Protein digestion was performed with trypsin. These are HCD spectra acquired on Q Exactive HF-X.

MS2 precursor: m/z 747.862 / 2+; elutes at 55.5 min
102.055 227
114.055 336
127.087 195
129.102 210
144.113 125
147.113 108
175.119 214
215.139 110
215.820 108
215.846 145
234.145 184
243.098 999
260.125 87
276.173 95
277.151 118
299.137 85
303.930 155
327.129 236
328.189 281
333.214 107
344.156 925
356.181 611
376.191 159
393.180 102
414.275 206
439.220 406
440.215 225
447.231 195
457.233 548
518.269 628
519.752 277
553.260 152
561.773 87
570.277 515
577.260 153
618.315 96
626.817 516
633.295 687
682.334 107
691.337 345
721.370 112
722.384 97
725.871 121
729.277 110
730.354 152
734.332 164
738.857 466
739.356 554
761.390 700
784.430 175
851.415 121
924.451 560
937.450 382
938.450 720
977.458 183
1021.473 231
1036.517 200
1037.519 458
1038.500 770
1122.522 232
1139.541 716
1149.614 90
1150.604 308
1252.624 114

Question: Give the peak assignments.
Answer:
  175.119 y1 +R
  376.191 y3 +SN
  447.231 y4 +A
  518.269 y5 +A
  633.295 y6 +D
  761.390 y7 +K
  924.451 y8 +Y
  1038.500 y9 +N
  519.752 y9++
  1139.541 y10 +T
  570.277 y10++
  1252.624 y11 +L
  626.817 y11++
  691.337 y12++ +E
  114.055 b1 +[+42.0106]-A
  243.098 b2 +E
  356.181 b3 +L
  457.233 b4 +T
  734.332 b6 +NY
  977.458 b8 +KD
  1021.473 y9-NH3
  1122.522 y10-NH3
  682.334 y12-H2O++
  439.220 b4-H2O
  553.260 b5-H2O
  328.189 a3
  738.857 precursor-H2O++
  739.356 precursor-NH3++
  215.139 LT internal
  344.156 AASN internal
  102.055 imm(E)

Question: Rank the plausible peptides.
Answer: [+42.0106]-AELTNYKDAASNR (confidence 99%)

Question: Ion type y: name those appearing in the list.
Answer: y1, y3, y4, y5, y6, y7, y8, y9, y10, y11 and y12.

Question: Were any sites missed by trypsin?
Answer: Total missed: 1 (after K7).